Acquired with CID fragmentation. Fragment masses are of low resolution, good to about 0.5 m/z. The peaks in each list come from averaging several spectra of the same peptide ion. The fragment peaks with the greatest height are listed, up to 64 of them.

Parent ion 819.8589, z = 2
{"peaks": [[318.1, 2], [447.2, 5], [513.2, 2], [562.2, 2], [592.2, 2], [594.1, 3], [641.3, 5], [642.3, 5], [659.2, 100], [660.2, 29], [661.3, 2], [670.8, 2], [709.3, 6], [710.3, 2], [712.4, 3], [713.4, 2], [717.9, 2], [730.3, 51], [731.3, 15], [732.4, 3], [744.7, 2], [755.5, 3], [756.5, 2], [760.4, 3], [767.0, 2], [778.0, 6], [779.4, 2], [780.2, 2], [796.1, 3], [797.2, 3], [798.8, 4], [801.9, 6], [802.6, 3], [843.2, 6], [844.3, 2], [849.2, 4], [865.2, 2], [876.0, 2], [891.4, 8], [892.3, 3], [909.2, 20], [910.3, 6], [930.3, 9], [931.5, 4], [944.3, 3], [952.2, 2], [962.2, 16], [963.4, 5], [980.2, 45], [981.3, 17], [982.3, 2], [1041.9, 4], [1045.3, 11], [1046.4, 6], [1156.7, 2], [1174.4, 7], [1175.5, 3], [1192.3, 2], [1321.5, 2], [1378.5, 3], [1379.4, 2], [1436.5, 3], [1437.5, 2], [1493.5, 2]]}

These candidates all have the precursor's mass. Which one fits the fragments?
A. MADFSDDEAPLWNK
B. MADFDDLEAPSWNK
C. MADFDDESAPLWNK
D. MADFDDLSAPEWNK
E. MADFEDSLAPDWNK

E.

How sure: confident, 99%
Peak identities: 562.2: y4, 659.2: y5, 730.3: y6, 843.2: y7, 930.3: y8, 1045.3: y9, 1321.5: y11, 1436.5: y12, 318.1: b3, 594.1: b5, 709.3: b6, 796.1: b7, 909.2: b8, 980.2: b9, 1192.3: b11, 1378.5: b12, 641.3: y5-H2O, 642.3: y5-NH3, 778.0: b7-H2O, 962.2: b9-H2O, 660.2: y5 13C, 710.3: b6 13C, 731.3: y6 13C, 844.3: y7 13C, 910.3: b8 13C, 981.3: b9 13C, 1046.4: y9 13C, 1379.4: b12 13C, 1437.5: y12 13C